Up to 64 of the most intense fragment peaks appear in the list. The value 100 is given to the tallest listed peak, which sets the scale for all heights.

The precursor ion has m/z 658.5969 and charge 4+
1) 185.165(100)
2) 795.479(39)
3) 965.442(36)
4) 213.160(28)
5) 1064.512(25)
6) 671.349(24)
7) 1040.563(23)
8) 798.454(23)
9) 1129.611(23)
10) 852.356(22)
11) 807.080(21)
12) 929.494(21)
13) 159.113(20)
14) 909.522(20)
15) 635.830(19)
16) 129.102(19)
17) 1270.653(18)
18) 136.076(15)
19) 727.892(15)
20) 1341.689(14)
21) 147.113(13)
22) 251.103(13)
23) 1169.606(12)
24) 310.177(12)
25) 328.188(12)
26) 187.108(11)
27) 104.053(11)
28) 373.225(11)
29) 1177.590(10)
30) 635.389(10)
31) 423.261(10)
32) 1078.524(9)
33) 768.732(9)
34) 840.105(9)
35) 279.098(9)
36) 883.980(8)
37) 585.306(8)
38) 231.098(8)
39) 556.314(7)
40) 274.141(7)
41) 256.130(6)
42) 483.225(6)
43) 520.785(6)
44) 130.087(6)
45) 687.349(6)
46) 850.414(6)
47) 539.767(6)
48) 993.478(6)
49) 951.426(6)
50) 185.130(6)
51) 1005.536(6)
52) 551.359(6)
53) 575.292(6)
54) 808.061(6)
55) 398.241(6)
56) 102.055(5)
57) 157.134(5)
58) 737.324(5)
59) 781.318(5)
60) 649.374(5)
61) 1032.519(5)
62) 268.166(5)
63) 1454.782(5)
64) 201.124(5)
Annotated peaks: 147.113 y1; 310.177 y2; 423.261 y3; 551.359 y4; 795.479 y6; 398.241 y6^2+; 909.522 y7; 1040.563 y8; 520.785 y8^2+; 1169.606 y9; 585.306 y9^2+; 1270.653 y10; 635.830 y10^2+; 1341.689 y11; 671.349 y11^2+; 1454.782 y12; 727.892 y12^2+; 883.980 y16^2+; 1005.536 y18^2+; 768.732 y20^3+; 807.080 y21^3+; 840.105 y22^3+; 213.160 b2; 328.188 b3; 737.324 b6; 993.478 b9; 1064.512 b10; 1177.590 b11; 129.102 y1-H2O; 130.087 y1-NH3; 185.165 a2; 157.134 AI-CO internal; 185.130 AI internal; 231.098 TE internal; 251.103 DY-CO internal; 279.098 DY internal; 373.225 PFK internal; 649.374 PFKLY internal; 102.055 imm(E); 104.053 imm(M); 136.076 imm(Y)
Shortlist: {"LVDYMDKGAAIIATEMNPFKLYK": "99%"}
Modifications: none | Chemical formula: C121H191N27O34S2 | Monoisotopic mass: 2630.3488 Da | Mass error: +3.7 ppm | Matched intensity: 70% | Bond coverage: 19 of 22 | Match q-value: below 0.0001 | Taxon: Methanococcus maripaludis | Precursor neutral mass: 2630.358 Da
Probably mixed in: SVSLMYYLIAR (2+, m/z 658.36): 187.108 b2; 274.141 b3; 635.389 y5; 798.454 y6; 929.494 y7; 1129.611 y9

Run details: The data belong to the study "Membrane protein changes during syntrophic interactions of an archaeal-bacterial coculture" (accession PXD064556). Organisms in this study: Nitratidesulfovibrio vulgaris str. Hildenborough and Methanococcus maripaludis S2. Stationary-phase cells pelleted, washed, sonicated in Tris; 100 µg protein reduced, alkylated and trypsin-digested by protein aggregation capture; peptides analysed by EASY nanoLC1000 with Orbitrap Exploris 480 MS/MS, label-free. The protease here was trypsin. Fragment spectra were generated by HCD and measured on Orbitrap Exploris 480.